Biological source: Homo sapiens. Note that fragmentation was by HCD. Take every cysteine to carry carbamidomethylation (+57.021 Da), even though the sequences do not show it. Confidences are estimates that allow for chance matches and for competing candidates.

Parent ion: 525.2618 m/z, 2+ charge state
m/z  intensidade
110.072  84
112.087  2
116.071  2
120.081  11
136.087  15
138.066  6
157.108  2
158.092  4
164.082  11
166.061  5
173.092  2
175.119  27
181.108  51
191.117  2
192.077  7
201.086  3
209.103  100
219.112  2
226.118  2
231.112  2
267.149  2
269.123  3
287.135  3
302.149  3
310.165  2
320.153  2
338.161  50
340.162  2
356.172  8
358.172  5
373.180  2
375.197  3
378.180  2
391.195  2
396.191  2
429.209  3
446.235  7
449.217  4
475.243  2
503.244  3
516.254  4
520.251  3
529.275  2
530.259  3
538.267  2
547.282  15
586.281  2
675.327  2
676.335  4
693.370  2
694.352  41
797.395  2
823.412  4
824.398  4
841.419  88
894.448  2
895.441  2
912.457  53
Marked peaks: 110.07 Imm-H | 112.09 Imm-R-NH3 | 120.08 Imm-F | 157.11 y1-H2O+ | 158.09 y1-NH3+ | 173.09 TA internal | 175.12 y1+ | 181.11 a2+ | 191.12 AF-CO internal | 201.09 AE internal | 209.10 b2+ | 219.11 AF internal | 287.14 y2-NH3+ | 356.17 b3+ | 358.17 y3-NH3+ | 375.20 y3+ | 378.18 FFT-H2O internal | 391.20 FTAA internal | 396.19 FFT internal | 429.21 y4-NH3+ | 446.24 y4+ | 475.24 a4+ | 503.24 b4+ | 516.25 parent-H2O++ | 529.28 y5-H2O+ | 530.26 y5-NH3+ | 547.28 y5+ | 586.28 b5-H2O+ | 675.33 b6+ | 676.34 y6-H2O+ | 694.35 y6+ | 823.41 y7-H2O+ | 824.40 y7-NH3+ | 841.42 y7+ | 894.45 y8-H2O+ | 912.46 y8+
Top candidate: HAFFTAAER
How sure: almost certain
Could also be: none
PTMs: none
Monoisotopic mass: 1048.5090 Da
Precursor error: +0.0 ppm
Protein's organism: Homo sapiens
Measured neutral mass: 1048.509 Da